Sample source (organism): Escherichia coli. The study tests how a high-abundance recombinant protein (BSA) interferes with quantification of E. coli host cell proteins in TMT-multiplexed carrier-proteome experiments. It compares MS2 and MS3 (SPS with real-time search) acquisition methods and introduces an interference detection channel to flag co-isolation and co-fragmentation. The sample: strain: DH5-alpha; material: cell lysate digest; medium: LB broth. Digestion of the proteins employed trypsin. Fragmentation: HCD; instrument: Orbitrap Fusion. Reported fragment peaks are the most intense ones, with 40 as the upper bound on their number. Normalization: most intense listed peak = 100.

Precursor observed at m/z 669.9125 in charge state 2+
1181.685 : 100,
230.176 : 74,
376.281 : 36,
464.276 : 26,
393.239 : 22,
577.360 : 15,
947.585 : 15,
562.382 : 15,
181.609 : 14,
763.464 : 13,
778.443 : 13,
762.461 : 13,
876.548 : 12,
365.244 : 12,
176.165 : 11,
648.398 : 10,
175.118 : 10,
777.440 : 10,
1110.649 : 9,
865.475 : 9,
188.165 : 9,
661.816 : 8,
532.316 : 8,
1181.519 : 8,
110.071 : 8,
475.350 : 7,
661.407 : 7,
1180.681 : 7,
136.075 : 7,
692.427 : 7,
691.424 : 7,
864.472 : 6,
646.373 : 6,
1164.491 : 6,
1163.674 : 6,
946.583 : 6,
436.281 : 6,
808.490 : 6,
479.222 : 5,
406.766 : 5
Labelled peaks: 136.075 (immonium Y) | 365.244 (a1+) | 376.281 (y1+) | 393.239 (b1+) | 436.281 (a2+) | 464.276 (b2+) | 475.350 (y2+) | 562.382 (y3+) | 577.360 (b3+) | 648.398 (b4+) | 661.407 (precursor-NH3++) | 691.424 (y4+) | 762.461 (y5+) | 777.440 (b5+) | 864.472 (b6+) | 946.583 (y7+)
Peptide matches:
  [+229.1629]-YALAESVK[+229.1629]	near certain
Modifications: a TMT 6/10/11-plex tag on the N-terminus and a TMT 6/10/11-plex tag on K8 | Molecular formula: C56[13C]8H105N11[15N]2O17 | Explained intensity: 36% | Cleavages seen: 7 of 7 | Organism: Escherichia coli | Termini: one end was not made by the enzyme